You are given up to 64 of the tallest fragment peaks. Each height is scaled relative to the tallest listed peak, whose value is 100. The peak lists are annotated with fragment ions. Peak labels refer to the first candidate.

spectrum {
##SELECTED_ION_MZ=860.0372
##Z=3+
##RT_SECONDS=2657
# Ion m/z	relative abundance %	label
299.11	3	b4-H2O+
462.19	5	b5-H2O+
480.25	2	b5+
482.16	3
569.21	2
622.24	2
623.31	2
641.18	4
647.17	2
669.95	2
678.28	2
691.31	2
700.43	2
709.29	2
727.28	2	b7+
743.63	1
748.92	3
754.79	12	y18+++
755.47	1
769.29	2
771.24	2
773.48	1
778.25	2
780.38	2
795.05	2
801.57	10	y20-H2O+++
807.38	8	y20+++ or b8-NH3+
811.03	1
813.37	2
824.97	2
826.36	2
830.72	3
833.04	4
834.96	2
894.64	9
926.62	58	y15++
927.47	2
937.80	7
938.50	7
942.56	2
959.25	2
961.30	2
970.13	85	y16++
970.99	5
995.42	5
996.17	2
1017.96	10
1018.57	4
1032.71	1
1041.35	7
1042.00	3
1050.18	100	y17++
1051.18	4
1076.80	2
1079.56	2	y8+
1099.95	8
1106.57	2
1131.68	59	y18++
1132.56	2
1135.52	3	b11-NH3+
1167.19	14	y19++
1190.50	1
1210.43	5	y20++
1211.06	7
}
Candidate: SASAYC(+57.02)SPSLQAEM(+15.99)HM(+15.99)EQSLYR
ID confidence: very high
PTMs: carbamidomethylation on C6, oxidation on M14 and oxidation on M16; Elemental formula: C106H164N30O39S3; Error: -1.4 ppm; Backbone bonds with an ion: 7 of 21; Neutral mass: 2577.090 Da

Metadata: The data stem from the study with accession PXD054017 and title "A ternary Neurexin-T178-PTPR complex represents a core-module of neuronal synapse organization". The study covers Mus musculus and Rattus norvegicus. Sample conditions: material: brain membrane fraction; treatment: affinity purification with anti-NRX1A; method: Orbitrap Elite, CID top10. Proteolysis: trypsin. These are CID spectra. Low-resolution MS/MS; allow 0.5 m/z on fragment masses.